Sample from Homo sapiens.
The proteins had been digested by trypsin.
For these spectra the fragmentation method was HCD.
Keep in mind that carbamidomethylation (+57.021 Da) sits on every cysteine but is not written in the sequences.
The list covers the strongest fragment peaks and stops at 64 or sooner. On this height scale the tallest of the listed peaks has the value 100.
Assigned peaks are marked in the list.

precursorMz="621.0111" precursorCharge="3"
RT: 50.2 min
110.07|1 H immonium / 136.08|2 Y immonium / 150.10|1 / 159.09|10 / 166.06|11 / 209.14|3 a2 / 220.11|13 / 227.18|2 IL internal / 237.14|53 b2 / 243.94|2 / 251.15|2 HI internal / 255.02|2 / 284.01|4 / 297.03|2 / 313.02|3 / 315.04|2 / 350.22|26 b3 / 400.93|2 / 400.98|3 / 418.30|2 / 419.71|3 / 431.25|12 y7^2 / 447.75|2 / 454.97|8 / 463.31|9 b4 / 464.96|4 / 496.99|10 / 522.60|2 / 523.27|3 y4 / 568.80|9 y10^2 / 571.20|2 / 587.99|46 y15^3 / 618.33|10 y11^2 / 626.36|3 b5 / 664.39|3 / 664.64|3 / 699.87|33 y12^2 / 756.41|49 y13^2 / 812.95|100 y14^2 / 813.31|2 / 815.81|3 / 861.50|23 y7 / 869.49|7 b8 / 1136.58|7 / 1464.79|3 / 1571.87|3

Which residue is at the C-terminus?
Arginine, symbol R.

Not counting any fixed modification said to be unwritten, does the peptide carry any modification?
No modification to report.

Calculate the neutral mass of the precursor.
Mass (neutral) 1860.011 Da, computed as (m/z − 1.00728) × 3.

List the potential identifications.
VHILYVGSMPLKNSFR
Confidence: almost certain